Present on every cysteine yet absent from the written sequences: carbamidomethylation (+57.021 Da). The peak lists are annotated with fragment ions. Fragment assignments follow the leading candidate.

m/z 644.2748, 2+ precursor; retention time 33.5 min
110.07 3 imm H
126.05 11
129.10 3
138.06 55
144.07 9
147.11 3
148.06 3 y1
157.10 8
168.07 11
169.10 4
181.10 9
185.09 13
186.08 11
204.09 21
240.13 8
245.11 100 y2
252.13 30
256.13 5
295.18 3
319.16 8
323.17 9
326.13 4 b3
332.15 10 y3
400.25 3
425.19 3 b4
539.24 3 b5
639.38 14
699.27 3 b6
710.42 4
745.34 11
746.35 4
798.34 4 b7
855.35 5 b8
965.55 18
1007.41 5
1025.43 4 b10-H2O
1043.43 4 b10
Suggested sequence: MGHVNCVGTSPE
Match probability: 0.99
Formula: C51H82N16O19S2 | Calculated monoisotopic mass: 1286.5384 Da | Explained intensity: 34% | Cleavages seen: 9 of 11 | Measured neutral mass: 1286.535 Da | Stretches of unproven order: M1-H3

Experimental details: Enzyme: trypsin. MS instrument: Q Exactive HF | fragmentation: HCD.